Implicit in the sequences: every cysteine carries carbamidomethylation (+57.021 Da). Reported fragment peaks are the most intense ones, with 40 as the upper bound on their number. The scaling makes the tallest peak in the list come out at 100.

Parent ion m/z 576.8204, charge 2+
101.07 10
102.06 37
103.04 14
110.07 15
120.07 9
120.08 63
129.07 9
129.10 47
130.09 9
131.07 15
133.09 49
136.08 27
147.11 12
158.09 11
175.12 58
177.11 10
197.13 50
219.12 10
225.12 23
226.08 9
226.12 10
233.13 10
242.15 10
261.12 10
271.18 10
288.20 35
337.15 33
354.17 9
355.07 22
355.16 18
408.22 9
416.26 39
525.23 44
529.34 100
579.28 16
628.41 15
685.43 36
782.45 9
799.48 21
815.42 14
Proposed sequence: (pyro)-QLENGVLQIR - 99%
Elemental formula: C50H85N15O16
Calculated mass: 1151.6299 Da
Mass error: -3.1 ppm
Backbone bonds with an ion: 8 of 9
Observed mass: 1151.626 Da
Assignments:
ion	m/z
Imm-Q	101.07
Imm-E	102.06
y1-17	158.09
y1	175.12
a2	197.13
b2	225.12
internal-LQ	242.15
y2-17	271.18
y2	288.20
b3	354.17
y3	416.26
b5	525.23
y4	529.34
y5	628.41
y6	685.43
y7-17	782.45
y7	799.48

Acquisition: The sample was taken from Homo sapiens. Conditions of this sample: run type: fraction series; strain: MHCC97H; material: cells; health: hepatocellular carcinoma; method: Q Exactive, data-dependent LC-MS/MS. Fragmentation mode: HCD.